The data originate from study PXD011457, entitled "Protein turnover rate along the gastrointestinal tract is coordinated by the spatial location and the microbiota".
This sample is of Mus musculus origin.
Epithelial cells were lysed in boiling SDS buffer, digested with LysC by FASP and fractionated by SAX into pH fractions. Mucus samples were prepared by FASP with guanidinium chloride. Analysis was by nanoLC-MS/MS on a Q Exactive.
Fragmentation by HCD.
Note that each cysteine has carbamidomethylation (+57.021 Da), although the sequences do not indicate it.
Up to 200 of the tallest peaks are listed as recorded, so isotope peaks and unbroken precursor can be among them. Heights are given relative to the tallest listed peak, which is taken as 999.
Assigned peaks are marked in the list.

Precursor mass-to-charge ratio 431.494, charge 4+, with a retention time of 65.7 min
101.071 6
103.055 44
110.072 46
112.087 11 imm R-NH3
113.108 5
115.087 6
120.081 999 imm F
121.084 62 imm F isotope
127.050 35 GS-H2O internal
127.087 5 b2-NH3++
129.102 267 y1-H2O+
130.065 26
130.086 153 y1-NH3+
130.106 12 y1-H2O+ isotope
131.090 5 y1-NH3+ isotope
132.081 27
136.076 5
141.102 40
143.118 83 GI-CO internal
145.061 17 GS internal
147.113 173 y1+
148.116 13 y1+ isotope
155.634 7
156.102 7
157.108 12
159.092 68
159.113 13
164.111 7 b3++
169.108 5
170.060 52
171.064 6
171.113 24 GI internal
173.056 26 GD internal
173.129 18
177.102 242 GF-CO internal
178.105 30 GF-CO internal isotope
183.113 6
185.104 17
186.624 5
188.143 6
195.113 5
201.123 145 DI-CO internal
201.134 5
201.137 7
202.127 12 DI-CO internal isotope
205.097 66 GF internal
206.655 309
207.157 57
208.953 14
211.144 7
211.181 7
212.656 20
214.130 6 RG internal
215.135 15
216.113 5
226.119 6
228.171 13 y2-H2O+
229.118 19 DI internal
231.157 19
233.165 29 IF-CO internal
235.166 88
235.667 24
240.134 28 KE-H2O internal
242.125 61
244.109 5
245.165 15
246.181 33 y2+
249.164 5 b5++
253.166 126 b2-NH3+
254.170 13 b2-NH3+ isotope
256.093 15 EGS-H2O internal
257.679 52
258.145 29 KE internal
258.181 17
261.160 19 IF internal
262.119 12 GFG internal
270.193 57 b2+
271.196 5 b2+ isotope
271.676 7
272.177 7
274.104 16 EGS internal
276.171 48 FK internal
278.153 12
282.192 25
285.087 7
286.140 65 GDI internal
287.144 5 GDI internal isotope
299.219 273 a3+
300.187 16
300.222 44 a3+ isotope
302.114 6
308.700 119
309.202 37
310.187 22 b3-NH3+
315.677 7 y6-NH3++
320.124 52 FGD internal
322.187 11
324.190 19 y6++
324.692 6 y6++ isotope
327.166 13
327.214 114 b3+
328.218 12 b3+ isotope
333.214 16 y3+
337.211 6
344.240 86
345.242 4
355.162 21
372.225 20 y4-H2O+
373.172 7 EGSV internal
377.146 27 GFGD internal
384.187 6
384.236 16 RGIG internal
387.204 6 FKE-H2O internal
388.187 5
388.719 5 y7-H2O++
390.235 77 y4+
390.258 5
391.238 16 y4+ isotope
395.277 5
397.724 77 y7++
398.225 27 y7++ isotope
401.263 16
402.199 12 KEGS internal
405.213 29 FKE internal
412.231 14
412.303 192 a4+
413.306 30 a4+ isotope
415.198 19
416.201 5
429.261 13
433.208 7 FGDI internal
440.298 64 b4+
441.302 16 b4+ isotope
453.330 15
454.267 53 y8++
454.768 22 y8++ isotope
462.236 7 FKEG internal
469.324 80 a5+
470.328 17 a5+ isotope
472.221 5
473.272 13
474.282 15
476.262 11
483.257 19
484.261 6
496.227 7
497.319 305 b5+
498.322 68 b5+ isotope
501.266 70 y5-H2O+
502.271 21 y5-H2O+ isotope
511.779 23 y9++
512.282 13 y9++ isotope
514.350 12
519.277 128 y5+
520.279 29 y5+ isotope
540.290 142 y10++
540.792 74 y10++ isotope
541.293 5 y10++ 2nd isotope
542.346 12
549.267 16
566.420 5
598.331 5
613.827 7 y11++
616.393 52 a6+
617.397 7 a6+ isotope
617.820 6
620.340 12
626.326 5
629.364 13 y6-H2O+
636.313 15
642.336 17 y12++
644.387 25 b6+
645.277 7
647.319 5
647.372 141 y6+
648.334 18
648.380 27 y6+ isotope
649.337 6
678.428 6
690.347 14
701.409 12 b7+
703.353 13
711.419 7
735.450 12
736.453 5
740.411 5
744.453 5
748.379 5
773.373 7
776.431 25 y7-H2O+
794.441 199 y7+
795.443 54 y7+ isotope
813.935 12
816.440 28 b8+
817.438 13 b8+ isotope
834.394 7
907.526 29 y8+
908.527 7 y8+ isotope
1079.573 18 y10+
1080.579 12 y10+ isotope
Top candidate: IRGIGFGDIFKEGSVK
Reliability: secure
Also possible: none
Formula: C79H127N21O22
Intensity explained: 75%
From protein: CD2-associated protein (Cd2ap, Q9JLQ0)
Taxon: Mus musculus
Order not fixed by the main ion series: I1-R2